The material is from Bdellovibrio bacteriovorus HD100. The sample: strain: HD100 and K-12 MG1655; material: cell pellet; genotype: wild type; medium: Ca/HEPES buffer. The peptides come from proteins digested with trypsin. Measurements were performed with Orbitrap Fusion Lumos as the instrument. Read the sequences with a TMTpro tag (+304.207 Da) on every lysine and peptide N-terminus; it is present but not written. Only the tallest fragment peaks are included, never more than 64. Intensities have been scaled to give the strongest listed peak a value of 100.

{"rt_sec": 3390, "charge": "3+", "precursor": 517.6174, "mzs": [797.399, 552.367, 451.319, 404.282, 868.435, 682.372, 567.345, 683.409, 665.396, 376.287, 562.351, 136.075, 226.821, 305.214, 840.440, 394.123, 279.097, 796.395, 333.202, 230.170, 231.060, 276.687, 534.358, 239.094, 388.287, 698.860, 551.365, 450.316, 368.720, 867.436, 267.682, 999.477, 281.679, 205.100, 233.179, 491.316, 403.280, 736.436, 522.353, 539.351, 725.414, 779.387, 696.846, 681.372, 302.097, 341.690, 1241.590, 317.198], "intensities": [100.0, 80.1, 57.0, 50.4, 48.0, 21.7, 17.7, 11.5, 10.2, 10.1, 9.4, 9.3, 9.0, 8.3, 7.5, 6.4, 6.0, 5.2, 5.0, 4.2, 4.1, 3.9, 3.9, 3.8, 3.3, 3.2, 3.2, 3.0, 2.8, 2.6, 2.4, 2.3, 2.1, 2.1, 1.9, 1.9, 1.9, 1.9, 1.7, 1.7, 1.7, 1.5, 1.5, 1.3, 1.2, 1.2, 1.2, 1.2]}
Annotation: b4 at 797.399, y2 at 552.367, y1 at 451.319, b1 at 404.282, b5 at 868.435, b3 at 682.372, b2 at 567.345, y3 at 683.409, y3-H2O at 665.396, a1 at 376.287, imm(Y) at 136.075, intact tag at 305.214, a5 at 840.440, int YDD at 394.123, int YD at 279.097, y3-H2O++ at 333.202, int DD at 231.060, y2++ at 276.687, y2-H2O at 534.358, y4-H2O++ at 368.720, y2-H2O++ at 267.682, b6 at 999.477, y4-H2O at 736.436, a2 at 539.351, b4-H2O at 779.387, int DDA at 302.097
Hits:
#1 VYDDAMTK (prob. 99%)
PTMs: only the fixed ones
Molecular formula: C56[13C]14H113N11[15N]4O21S
Monoisotopic mass: 1549.8307 Da
Explained intensity: 88%
Cleavages seen: 7 of 7
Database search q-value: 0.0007
Source protein: Mcp protein (mcp, Q6MPC5)